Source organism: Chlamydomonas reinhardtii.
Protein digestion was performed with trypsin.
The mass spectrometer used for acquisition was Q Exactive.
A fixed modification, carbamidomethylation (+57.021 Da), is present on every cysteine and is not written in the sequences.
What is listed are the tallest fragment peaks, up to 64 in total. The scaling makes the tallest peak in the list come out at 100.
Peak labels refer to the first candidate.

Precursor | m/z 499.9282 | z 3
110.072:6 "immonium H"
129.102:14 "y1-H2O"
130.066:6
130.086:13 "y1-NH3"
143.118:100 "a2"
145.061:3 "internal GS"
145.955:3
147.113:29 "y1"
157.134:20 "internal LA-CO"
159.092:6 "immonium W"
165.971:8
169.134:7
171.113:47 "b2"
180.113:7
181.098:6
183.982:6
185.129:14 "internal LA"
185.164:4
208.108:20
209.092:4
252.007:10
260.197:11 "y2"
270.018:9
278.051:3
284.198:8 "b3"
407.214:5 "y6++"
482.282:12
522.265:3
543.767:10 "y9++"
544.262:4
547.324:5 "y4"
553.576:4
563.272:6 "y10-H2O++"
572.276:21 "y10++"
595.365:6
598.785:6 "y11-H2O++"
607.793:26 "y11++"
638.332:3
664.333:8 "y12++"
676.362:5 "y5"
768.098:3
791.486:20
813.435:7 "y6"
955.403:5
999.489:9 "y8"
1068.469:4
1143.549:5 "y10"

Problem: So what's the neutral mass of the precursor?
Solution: Mass (neutral) 1496.763 Da, computed as (m/z − 1.00728) × 3.

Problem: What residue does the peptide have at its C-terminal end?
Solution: K = lysine.

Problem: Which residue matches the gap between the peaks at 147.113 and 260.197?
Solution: The distance between the peaks is 113.084, which fits the residue mass of leucine or isoleucine (L/I), 113.084.

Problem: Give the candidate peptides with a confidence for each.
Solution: AVLAGSADHETWLK
Confidence: 99%

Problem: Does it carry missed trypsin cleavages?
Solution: Count: 0.

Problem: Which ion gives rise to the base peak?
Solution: m/z 143.118 is due to a2, that is, the first 2 residues (AV), charge 1+, minus CO.

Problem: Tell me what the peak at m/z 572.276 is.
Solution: m/z 572.276 is y10++: the last 10 residues (GSADHETWLK), charge 2+.